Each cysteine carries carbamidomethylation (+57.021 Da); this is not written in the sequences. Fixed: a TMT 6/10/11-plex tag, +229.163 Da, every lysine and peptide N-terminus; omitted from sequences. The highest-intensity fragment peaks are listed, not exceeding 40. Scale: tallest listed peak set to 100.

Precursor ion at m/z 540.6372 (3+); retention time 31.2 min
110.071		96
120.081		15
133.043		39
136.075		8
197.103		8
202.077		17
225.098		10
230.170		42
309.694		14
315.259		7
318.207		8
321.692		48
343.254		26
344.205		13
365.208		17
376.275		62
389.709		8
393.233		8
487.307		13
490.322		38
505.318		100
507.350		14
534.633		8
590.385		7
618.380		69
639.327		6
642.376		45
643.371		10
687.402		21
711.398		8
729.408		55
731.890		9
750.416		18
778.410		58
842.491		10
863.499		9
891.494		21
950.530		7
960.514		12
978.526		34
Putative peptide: LFQCLSHEK (prob. 0.99)
Molecular formula: C67[13C]8H120N16[15N]2O19S
Theoretical neutral mass: 1618.8907 Da
Explained intensity: 87%
Bond coverage: 8 of 8
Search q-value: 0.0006
Order taken from the database: none
Ion assignments:
505.318  y2
110.071  imm H
618.380  b3
376.275  y1
778.410  b4
729.408  y4
321.692  y3^2+
642.376  y3
230.170  intact tag
133.043  imm C(cam)
490.322  b2
978.526  b6
343.254  b1
891.494  b5
750.416  a4
365.208  y4^2+
120.081  imm F
487.307  y2-H2O
960.514  b6-H2O
225.098  SH internal
842.491  y5
863.499  a5
534.633  precursor-H2O^3+
711.398  y4-H2O
197.103  SH-CO internal
315.259  a1
590.385  a3
950.530  a6
639.327  y8^2+

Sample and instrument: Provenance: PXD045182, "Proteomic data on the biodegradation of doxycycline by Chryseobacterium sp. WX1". This sample is of Chryseobacterium sp. P567 origin. Recorded for this sample: strain: WX1; material: cells; time: 24 h; medium: doxycycline degradation medium. For digestion, trypsin was used. Fragmentation: HCD; instrument: Orbitrap Exploris 480.